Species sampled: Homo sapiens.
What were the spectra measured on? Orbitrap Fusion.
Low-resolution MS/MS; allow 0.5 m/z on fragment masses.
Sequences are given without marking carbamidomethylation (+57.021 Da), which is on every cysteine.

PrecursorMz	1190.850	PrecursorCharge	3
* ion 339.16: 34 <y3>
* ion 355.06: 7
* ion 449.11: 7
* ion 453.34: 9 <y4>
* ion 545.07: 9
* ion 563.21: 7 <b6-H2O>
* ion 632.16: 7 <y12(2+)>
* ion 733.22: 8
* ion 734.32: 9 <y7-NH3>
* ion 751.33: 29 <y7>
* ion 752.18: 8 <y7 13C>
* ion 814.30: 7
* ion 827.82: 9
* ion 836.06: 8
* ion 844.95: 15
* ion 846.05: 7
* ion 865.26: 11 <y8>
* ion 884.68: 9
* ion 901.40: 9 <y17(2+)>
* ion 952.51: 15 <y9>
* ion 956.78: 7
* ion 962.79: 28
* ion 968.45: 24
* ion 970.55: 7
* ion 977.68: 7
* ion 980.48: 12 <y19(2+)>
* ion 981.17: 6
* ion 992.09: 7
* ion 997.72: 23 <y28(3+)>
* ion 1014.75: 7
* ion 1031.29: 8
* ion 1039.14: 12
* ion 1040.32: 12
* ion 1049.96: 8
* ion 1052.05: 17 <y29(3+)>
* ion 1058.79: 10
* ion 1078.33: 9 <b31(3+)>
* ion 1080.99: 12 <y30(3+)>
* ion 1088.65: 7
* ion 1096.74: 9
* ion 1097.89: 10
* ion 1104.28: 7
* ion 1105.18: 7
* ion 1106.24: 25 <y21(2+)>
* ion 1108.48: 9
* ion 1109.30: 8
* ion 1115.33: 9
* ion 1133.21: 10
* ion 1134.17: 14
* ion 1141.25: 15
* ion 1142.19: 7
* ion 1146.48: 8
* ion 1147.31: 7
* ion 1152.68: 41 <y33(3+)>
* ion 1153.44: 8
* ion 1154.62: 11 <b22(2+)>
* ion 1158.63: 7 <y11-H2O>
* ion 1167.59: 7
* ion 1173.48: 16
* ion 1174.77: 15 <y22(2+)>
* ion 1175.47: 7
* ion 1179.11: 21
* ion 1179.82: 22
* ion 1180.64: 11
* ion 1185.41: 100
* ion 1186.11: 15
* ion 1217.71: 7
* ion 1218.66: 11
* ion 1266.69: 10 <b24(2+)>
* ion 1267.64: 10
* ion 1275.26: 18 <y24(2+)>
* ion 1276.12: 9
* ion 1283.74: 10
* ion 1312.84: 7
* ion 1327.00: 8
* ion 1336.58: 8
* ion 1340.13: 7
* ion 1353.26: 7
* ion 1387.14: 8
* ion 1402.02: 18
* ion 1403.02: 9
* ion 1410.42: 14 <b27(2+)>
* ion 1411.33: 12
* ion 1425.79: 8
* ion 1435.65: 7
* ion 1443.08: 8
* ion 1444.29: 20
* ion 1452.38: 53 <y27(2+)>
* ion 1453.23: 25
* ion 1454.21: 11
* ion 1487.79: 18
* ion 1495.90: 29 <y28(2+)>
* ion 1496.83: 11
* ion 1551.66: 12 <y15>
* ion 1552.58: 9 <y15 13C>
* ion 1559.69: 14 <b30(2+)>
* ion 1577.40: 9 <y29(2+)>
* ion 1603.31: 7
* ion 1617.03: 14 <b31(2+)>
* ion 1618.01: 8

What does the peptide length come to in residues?
Length: 34 residues.

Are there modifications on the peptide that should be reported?
Yes, the following: a heavy SILAC label on K34.

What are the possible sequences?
{"DGGTSYSPQENSHNHSALHSSNSHSSNPSNNPSK[+8.0142]": "firm, 99%"}